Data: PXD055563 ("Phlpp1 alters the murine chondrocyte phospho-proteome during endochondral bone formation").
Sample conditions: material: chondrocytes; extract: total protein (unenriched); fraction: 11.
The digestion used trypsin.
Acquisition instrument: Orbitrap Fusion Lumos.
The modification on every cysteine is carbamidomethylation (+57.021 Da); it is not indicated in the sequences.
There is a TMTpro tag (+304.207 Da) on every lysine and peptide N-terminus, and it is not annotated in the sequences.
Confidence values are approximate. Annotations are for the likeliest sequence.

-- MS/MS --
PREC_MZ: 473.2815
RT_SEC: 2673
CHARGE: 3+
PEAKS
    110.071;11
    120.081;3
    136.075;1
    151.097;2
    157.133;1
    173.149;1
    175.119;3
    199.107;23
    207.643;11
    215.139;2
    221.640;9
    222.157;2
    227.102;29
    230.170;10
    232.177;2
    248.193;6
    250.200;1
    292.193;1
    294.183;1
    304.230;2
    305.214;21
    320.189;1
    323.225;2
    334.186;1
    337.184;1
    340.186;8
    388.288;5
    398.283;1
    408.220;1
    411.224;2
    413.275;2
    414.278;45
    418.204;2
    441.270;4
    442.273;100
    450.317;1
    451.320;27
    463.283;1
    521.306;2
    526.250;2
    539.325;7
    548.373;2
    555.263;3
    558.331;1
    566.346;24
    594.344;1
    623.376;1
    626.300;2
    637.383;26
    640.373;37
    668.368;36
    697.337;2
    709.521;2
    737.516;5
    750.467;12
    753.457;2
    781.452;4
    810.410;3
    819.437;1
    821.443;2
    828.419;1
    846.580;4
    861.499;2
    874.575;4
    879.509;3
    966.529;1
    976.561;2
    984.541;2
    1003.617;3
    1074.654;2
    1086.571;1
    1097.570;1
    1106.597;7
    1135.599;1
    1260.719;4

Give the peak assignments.
- 442.273: b1
- 414.278: a1
- 640.373: a3
- 668.368: b3
- 227.102: internal PE
- 451.320: y1
- 637.383: y3
- 566.346: y2
- 199.107: internal PE-CO
- 305.214: whole tag
- 750.467: y4
- 110.071: Imm-H
- 221.640: b1++
- 340.186: internal PEL
- 539.325: b2
- 781.452: b4
- 879.509: y5
- 976.561: y6
- 861.499: y5-H2O
- 753.457: a4
- 411.224: internal PELA
- 526.250: internal PELAD

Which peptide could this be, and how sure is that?
HPELADK - secure, 99%

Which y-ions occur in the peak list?
y1, y2, y3, y4, y5 and y6.

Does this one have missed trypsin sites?
It has none.

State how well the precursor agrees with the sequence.
theoretical_mz=473.2813; error=+0.3 ppm.